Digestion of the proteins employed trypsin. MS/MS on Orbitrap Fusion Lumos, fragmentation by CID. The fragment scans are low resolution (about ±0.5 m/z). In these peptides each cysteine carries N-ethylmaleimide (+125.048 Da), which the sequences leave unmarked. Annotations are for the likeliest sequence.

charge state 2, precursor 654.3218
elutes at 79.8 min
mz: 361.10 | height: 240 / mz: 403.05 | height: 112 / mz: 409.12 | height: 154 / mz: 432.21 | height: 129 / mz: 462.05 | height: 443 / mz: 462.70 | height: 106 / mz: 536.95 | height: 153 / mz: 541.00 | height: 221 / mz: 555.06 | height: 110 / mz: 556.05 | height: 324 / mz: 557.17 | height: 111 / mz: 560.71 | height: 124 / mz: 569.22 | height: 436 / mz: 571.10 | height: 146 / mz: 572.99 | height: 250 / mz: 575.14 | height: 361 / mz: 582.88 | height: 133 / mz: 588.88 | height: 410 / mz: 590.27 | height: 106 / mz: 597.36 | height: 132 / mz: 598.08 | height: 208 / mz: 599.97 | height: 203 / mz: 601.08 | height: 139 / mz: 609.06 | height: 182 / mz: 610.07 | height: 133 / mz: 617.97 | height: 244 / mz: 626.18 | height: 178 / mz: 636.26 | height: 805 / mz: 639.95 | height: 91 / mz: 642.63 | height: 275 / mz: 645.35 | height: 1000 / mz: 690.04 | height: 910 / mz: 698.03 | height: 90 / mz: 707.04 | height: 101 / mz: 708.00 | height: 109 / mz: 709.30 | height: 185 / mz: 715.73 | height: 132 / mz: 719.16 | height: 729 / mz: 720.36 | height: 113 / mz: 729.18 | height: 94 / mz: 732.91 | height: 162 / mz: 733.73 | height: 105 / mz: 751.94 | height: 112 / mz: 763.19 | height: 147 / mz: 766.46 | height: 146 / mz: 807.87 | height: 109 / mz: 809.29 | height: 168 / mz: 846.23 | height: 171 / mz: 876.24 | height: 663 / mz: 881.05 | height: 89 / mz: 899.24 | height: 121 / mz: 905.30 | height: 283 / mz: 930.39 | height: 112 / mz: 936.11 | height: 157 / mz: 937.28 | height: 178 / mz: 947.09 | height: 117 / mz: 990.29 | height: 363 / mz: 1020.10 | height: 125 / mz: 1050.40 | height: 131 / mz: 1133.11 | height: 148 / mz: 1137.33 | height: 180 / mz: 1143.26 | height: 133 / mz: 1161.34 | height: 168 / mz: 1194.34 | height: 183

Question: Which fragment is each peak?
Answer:
precursor-H2O++	645.35
y6	690.04
y7	876.24
y4	462.05
y9++	569.22
y8	990.29
y5	575.14
y3	361.10
y10	1194.34
y9	1137.33
b7	846.23
b4	432.21

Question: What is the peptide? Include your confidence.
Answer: IGFNWDLTGER
ID confidence: very strong, 99%

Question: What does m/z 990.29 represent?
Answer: Identity of m/z 990.29: y8 - the last 8 residues (NWDLTGER), charge 1+.